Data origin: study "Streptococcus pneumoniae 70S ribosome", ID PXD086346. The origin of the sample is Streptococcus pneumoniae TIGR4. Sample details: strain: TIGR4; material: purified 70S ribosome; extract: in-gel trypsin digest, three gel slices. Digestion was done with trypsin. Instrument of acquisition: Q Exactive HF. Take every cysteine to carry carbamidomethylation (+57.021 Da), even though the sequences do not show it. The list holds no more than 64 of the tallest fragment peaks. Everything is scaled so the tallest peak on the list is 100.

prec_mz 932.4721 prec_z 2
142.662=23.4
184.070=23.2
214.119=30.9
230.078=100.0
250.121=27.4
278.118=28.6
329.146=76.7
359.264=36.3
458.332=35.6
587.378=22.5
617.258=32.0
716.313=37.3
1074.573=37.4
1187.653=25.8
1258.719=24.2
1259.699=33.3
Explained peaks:
ion	m/z
y_3	359.26
y_4	458.33
y_5	587.38
y_10	1074.57
y_11	1187.65
b_2	230.08
b_3	329.15
int. VN	214.12
Peptide call: NDVNYAIDGDTVEVVIK, probability 90%
Chemical formula: C81H130N20O30
Calculated monoisotopic mass: 1862.9262 Da
Backbone bonds with an ion: 7 of 16
Species: Streptococcus pneumoniae
Precursor neutral mass: 1862.930 Da
Residues whose order the peaks leave open: N1-D2, N4-A6, D8-V12, V15-K17